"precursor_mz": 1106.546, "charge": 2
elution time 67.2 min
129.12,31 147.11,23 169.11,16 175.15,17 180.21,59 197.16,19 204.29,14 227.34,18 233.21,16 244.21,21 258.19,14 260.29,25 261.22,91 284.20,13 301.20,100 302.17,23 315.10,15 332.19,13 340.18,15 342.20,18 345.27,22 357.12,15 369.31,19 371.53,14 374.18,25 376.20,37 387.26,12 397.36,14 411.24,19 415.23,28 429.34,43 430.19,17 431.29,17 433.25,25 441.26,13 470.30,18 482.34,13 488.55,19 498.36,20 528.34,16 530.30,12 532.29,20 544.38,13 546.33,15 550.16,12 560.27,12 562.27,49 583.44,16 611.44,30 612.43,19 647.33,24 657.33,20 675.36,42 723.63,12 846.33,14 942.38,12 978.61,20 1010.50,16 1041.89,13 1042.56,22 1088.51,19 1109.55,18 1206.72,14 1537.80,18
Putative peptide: IM[Oxidation]LDGEPYAVESSEFVKPGK
Assignment confidence: confident
Modified residues: oxidation on M2
Molecular formula: C99H154N22O33S
Intensity explained: 39%
Residues the ladder does not order: I1-M2, D4-G5, P7-A9, V10-E11, S12-F15
Peak assignments:
- y1-H2O, 129.12
- y1, 147.11
- y2, 204.29
- a2, 233.21
- b2, 261.22
- y3-NH3, 284.20
- y3, 301.20
- b3, 374.18
- y4-H2O, 411.24
- y4, 429.34
- y4 13C, 430.19
- y5, 528.34
- b5, 546.33
- a6, 647.33
- b6-H2O, 657.33
- b6 or y6, 675.36
- y9, 978.61
- y11, 1206.72
- y14, 1537.80

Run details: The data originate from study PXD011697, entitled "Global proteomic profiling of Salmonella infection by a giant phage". The sample: organism: Salmonella enterica serovar Typhimurium; material: cells; medium: M9CA medium with glucose. Digestion protease: trypsin. These spectra were measured on Orbitrap Fusion Lumos. Fragments were measured at unit resolution, so match them within 0.5 m/z.